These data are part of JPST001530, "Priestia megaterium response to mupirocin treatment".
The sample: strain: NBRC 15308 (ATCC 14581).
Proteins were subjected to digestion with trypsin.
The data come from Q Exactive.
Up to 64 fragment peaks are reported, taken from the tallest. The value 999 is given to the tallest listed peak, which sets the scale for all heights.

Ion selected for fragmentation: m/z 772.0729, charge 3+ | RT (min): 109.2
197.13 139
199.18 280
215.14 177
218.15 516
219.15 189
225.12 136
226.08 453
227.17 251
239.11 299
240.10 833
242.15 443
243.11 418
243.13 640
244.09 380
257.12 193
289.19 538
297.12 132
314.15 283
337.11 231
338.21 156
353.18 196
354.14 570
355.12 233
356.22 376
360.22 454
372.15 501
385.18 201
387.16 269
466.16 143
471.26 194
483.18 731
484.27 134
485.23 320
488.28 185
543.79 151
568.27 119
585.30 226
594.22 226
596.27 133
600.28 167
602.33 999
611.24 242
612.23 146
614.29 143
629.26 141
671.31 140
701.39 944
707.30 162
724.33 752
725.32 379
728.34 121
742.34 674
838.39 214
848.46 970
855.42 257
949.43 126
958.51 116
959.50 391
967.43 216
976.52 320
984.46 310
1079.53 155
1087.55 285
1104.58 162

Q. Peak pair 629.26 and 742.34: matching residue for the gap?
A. The residue mass of leucine or isoleucine (L/I) is 113.08, which matches the gap of 113.08.

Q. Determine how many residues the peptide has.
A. 20 residues.

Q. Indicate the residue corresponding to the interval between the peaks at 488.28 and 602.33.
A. A residue mass of 114.04, that of asparagine (N), matches the observed gap of 114.05.

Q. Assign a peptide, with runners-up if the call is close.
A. EQNEQIIELLQQFVNQAAAK
Match confidence: confident
Lower-ranked matches: none

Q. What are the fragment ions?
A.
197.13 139 none
199.18 280 int II-CO
215.14 177 int IE-CO
218.15 516 y2
219.15 189 none
225.12 136 int IE-H2O
226.08 453 int NE-H2O
227.17 251 int II
239.11 299 none
240.10 833 b2-H2O
242.15 443 int QI
243.11 418 int QN
243.13 640 int IE
244.09 380 int NE
257.12 193 int QQ
289.19 538 y3
297.12 132 none
314.15 283 int NQA
337.11 231 none
338.21 156 int IIE-H2O
353.18 196 none
354.14 570 b3-H2O
355.12 233 b3-NH3
356.22 376 int IIE
360.22 454 y4
372.15 501 b3
385.18 201 int NQAA
387.16 269 none
466.16 143 none
471.26 194 y5-NH3
483.18 731 b4-H2O
484.27 134 none
485.23 320 int NEQI
488.28 185 y5
543.79 151 none
568.27 119 none
585.30 226 y6-NH3
594.22 226 none
596.27 133 none
600.28 167 none
602.33 999 y6
611.24 242 b5-H2O
612.23 146 b5-NH3
614.29 143 none
629.26 141 b5
671.31 140 none
701.39 944 y7
707.30 162 none
724.33 752 b6-H2O
725.32 379 b6-NH3
728.34 121 none
742.34 674 b6
838.39 214 b7-NH3
848.46 970 y8
855.42 257 b7
949.43 126 none
958.51 116 none
959.50 391 y9-NH3
967.43 216 none
976.52 320 y9
984.46 310 b8
1079.53 155 b9-H2O
1087.55 285 y10-NH3
1104.58 162 y10

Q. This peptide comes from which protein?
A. Histidinol-phosphate aminotransferase (hisC, A0A0B6A6A0), residues 347 to 366.